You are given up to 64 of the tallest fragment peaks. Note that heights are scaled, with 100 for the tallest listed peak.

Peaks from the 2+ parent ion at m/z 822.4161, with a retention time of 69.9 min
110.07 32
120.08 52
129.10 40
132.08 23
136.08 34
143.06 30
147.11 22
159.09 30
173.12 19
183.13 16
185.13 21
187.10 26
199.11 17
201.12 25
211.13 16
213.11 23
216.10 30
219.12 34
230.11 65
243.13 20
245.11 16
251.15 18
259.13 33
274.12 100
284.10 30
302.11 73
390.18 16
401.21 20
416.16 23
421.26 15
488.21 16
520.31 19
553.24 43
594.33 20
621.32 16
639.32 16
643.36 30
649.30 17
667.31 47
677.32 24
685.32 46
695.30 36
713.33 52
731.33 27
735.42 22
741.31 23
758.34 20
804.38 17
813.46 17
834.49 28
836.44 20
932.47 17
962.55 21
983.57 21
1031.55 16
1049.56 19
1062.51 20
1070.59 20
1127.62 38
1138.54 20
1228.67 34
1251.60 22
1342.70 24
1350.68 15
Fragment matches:
643.36 y5
813.46 y7 +GL
983.57 y9 +GL
1070.59 y10 +S
1127.62 y11 +G
1228.67 y12 +T
1342.70 y13 +N
302.11 b2 +DW
416.16 b3 +N
1138.54 b11
1251.60 b12 +I
1350.68 b13 +V
284.10 b2-H2O
274.12 a2
421.26 internal LGLH
110.07 H immonium
120.08 F immonium
159.09 W immonium
Suggested sequence: DWNTGSGLGLHIVQF
Chance of being right: 0.99
PTMs: none
Molecular formula: C75H110N20O22
Monoisotopic mass: 1642.8104 Da
Precursor mass error: +4.4 ppm
Share of listed intensity explained: 34%
Bonds covered: 10 of 14
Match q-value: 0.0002
Neutral mass: 1642.818 Da
Cleavage: one end was not made by the enzyme
Stretches of unproven order: D1-W2, G7-L8, G9-L10, Q14-F15

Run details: The proteins had been digested by trypsin.